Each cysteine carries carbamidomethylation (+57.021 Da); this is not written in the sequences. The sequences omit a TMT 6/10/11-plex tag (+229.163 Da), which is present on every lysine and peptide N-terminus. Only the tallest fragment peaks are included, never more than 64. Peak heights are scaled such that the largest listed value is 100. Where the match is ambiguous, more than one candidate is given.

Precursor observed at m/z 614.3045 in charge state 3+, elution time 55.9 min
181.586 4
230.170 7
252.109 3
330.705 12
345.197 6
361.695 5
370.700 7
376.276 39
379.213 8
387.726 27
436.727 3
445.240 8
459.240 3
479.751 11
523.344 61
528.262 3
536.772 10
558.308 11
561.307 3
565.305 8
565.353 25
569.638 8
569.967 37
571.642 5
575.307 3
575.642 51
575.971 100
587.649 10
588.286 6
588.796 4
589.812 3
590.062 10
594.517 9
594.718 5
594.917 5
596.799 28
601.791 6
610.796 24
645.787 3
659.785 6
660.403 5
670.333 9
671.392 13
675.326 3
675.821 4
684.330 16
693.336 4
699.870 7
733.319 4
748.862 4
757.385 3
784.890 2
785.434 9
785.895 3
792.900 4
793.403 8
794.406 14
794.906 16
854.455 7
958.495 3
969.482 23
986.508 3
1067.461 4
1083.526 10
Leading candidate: DNVINS[Phospho]DNHFK
Est. probability: 99%
Other candidates: none
Formula: C71[13C]8H124N19[15N]2O27P | Theoretical neutral mass: 1839.8922 Da | Matched intensity: 45% | Cleavages seen: 10 of 10 | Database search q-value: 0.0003 | Protein's organism: Plasmodium falciparum | Precursor neutral mass: 1839.892 Da
Matched peaks:
230.170  whole tag
252.109  int. NH
330.705  y3^2
345.197  b1
376.276  y1
379.213  y4-17^2
387.726  y4^2
436.727  y5-17^2
445.240  y5^2
459.240  b2
479.751  y6-98^2
523.344  y2
536.772  y7-98^2
558.308  b3
610.796  b9-98^2
659.785  b9^2
660.403  y3
671.392  b4
684.330  b10-98^2
699.870  y10-98^2
733.319  b10^2
748.862  y10^2
785.434  b5
854.455  b6-98
958.495  y6-98
969.482  b7-98
1067.461  b7
1083.526  b8-98

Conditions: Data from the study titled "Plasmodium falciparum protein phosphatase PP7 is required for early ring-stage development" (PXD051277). Organism: Plasmodium falciparum 3D7. Peptides were produced with trypsin as the protease. Acquisition details: instrument Orbitrap Eclipse, fragmentation CID.